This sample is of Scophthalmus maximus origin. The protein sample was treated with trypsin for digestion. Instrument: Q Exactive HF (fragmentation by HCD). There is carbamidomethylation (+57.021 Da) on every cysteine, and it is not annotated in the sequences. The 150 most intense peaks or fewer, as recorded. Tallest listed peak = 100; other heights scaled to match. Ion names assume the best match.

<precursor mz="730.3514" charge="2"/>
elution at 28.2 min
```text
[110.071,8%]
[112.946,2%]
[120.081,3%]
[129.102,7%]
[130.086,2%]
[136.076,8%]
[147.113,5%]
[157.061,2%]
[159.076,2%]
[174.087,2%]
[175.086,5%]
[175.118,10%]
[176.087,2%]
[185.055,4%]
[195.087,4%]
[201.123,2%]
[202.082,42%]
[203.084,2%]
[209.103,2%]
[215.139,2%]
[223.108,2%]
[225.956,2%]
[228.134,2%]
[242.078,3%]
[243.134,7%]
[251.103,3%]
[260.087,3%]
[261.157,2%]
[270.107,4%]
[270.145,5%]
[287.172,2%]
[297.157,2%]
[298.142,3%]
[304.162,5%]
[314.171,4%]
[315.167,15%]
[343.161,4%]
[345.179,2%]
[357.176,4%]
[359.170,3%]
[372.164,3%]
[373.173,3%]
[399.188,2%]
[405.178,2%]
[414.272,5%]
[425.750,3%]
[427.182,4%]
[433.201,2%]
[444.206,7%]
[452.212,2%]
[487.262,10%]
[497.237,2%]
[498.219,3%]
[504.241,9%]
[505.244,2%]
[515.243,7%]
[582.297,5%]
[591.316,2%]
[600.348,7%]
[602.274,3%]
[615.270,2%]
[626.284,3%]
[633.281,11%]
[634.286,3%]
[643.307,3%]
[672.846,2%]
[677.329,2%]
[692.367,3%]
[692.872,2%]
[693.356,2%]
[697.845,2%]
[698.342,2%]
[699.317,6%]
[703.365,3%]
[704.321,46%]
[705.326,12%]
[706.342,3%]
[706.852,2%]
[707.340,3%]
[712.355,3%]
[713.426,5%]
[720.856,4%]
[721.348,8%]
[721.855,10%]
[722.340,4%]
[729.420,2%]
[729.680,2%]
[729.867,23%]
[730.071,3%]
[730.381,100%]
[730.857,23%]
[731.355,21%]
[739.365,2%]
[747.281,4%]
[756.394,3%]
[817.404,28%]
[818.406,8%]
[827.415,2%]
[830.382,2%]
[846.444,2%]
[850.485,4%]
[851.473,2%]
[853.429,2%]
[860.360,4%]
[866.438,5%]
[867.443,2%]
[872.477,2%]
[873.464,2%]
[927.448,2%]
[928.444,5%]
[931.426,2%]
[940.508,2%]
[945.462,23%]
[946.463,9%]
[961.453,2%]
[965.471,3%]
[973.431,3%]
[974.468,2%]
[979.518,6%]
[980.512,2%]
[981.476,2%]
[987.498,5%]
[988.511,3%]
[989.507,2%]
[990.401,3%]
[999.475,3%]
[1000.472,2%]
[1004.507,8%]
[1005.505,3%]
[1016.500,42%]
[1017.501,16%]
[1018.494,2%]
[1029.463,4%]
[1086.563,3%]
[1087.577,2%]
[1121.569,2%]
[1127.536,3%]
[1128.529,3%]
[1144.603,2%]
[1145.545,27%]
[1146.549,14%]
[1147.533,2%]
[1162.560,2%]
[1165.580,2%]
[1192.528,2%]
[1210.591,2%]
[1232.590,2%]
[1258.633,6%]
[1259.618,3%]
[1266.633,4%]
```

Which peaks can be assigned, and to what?
175.118 -> y1 +R, 304.162 -> y2 +E, 433.201 -> y3 +E, 504.241 -> y4 +A, 633.281 -> y5 +E, 704.321 -> y6 +A, 817.404 -> y7 +I, 945.462 -> y8 +Q, 1016.500 -> y9 +A, 1145.545 -> y10 +E, 1258.633 -> y11 +L, 202.082 -> b2 +SN, 315.167 -> b3 +L, 444.206 -> b4 +E, 515.243 -> b5 +A, 643.307 -> b6 +Q, 756.394 -> b7 +I, 827.415 -> b8 +A, 615.270 -> y5-H2O, 927.448 -> y8-H2O, 928.444 -> y8-NH3, 999.475 -> y9-NH3, 1127.536 -> y10-H2O, 1128.529 -> y10-NH3, 185.055 -> b2-NH3, 297.157 -> b3-H2O, 298.142 -> b3-NH3, 427.182 -> b4-NH3, 497.237 -> b5-H2O, 498.219 -> b5-NH3, 626.284 -> b6-NH3, 739.365 -> b7-NH3, 174.087 -> a2, 287.172 -> a3, 721.348 -> precursor-H2O^2, 721.855 -> precursor-NH3^2, 215.139 -> internal-LE-CO, 228.134 -> internal-NL, 243.134 -> internal-LE, 314.171 -> internal-LEA, 357.176 -> internal-NLE, 203.084 -> b2 isotope, 505.244 -> y4 isotope, 634.286 -> y5 isotope, 705.326 -> y6 isotope, 818.406 -> y7 isotope, 946.463 -> y8 isotope, 1000.472 -> y9-NH3 isotope, 1017.501 -> y9 isotope, 1146.549 -> y10 isotope

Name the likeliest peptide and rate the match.
SNLEAQIAEAEER, probability 0.90

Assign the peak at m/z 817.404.
The ion observed at m/z 817.404 is y7. It represents the last 7 residues (IAEAEER), charge 1+.

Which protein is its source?
Keratin 5 (LOC118316271, A0A8D2ZWQ5), residues 382 to 394; the same sequence is also encoded elsewhere (other genes: 7).

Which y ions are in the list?
y1, y2, y3, y4, y5, y6, y7, y8, y9, y10 and y11.